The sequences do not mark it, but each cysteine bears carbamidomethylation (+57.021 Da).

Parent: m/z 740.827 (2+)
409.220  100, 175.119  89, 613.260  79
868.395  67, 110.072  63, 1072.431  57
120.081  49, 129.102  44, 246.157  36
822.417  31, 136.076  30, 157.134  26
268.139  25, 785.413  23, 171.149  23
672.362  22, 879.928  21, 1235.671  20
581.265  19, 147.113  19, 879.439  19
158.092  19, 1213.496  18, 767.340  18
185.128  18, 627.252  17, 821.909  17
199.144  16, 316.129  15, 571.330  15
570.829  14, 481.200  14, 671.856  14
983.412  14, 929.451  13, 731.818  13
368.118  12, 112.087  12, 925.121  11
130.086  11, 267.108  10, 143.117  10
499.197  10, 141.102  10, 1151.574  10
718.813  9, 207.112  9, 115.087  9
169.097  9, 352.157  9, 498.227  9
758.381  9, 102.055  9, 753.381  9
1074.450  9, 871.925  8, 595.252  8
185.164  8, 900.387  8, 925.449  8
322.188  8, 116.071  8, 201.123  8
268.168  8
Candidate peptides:
- [Gln->pyro-Glu]-QRTEDTWGDSFR | high, 99%
Modified residues: cyclisation to pyroglutamate on the N-terminus; Elemental formula: C63H89N19O23; Theoretical neutral mass: 1479.6379 Da; Intensity explained: 47%; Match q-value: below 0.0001; Observed mass: 1479.639 Da; Order taken from the database: Q1-R2, T3-E4, G8-D9
Annotated peaks:
y1 175.12
y2 322.19
y3 409.22
y5 581.27
y6 767.34
y7 868.40
y8 983.41
y10 1213.50
b2 268.14
b4 498.23
b5 613.26
b7 900.39
b9 1072.43
y1-NH3 158.09
b3-NH3 352.16
b4-NH3 481.20
b5-H2O 595.25
precursor-H2O^2 731.82
imm E 102.06
imm R-NH3 112.09
imm F 120.08

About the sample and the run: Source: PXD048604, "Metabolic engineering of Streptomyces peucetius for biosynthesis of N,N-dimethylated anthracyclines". Sampled organism(s): Streptomyces peucetius subsp. caesius. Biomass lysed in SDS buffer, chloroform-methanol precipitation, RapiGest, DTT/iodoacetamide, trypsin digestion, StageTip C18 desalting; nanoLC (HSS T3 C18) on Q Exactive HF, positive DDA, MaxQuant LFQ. The protease used was trypsin. Spectra were acquired by HCD fragmentation; the instrument was Q Exactive HF.